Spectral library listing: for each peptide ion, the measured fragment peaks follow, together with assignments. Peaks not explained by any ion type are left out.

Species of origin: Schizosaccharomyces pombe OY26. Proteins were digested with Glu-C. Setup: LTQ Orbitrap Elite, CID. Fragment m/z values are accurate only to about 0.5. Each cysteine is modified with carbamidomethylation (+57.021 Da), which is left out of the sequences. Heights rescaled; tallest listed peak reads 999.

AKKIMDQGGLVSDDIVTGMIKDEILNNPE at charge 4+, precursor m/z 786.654
245.1	87	y_2+
359.1	34	y_3+
473.3	31	y_4+
586.2	57	y_5+
587.4	28	y_5+ iso1
614.8	30	b_12++
687.4	32	b_6+
699.5	36	y_6+
729.9	28	b_14++
816.0	207	b_23+++
836.2	74	b_16++
853.8	393	b_24+++
886.7	47	b_17++
891.6	270	b_25+++ or y_16-H2O++
958.4	25	y_17++
967.6	999	b_27+++
1279.9	45	b_24++
P(correct): 0.99

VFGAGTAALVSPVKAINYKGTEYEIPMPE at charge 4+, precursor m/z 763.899
245.0	514	y_2+
473.1	342	y_4+
474.1	82	y_4+ iso1
817.4	147	y_22+++ or b_24-H2O+++
823.4	999	b_24+++
887.5	132	b_10+
893.5	544	y_25+++ or b_26+++
937.1	342	b_27+++
1023.9	126	b_21++
1088.3	141	b_22++
1170.6	60	b_13+
1234.0	459	b_24++
1282.0	240	b_25-H2O++ or b_25-NH3++
1291.1	938	b_25++
P(correct): 0.99

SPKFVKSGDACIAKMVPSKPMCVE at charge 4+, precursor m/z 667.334
313.1	80	b_3+
460.3	87	b_4+
474.2	416	y_8++ or b_9++
541.2	225	b_15+++ or b_5-H2O+
559.4	233	b_5+
574.3	561	b_16+++ or y_15+++
589.5	137	b_11++ or y_10++
635.2	151	y_5+
681.3	124	b_13++
687.4	83	b_6+
745.8	386	y_13++ or b_14++
774.5	66	b_7+
810.9	102	b_15++
828.4	65	y_22+++
831.4	69	b_8+
850.4	92	y_7+
947.4	999	y_8+
948.4	402	y_8+ iso1
1046.4	71	y_9+
P(correct): 0.99